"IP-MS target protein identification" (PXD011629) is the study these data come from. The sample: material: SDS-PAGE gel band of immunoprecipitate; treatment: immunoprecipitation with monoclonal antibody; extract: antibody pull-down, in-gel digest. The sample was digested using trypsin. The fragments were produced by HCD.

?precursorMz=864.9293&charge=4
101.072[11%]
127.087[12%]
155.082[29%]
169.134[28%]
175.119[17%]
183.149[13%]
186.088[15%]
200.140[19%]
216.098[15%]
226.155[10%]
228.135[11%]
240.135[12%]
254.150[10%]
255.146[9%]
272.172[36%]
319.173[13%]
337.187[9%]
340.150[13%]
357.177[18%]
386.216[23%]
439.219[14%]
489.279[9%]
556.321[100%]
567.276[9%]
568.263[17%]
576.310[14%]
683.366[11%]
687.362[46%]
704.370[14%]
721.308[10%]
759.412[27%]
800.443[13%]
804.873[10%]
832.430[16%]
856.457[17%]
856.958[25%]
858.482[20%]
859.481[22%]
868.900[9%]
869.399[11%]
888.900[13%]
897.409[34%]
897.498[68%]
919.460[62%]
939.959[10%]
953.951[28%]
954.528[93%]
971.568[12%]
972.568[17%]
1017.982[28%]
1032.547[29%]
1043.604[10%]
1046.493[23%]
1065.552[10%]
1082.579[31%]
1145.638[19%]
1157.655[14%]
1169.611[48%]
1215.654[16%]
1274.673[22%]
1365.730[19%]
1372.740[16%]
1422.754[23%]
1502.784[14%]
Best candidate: GM[+15.9949]QGPPHPHGIQGGPGSQGIQGPVSQGPLMGLNPR - 0.98
Mods: oxidation on M2; Elemental formula: C147H234N48O45S2; Mass error: -1.7 ppm; Explained intensity: 60%; Backbone bonds with an ion: 17 of 34; Neutral mass: 3455.688 Da; Residues the ladder does not order: G1-H7, P8-S17, P23-V24, G31-L32
Annotation:
  101.07 immonium Q
  127.09 int. GP-CO
  155.08 int. GP
  175.12 y1
  186.09 int. QG
  200.14 int. LN-CO
  216.10 int. SQ
  228.14 int. LN
  254.15 int. GPV
  255.15 y2-NH3
  272.17 y2
  386.22 y3
  556.32 y5
  683.37 y13++
  687.36 y6
  721.31 b7
  800.44 y7
  804.87 b17++
  868.90 b18++
  869.40 b18++ isotope
  888.90 b19-NH3++
  897.41 b19++
  897.50 y8
  953.95 b20++
  954.53 y9
  1017.98 b21++
  1046.49 b22++
  1065.55 y10-NH3
  1082.58 y10
  1169.61 y11
  1365.73 y13
  1422.75 y14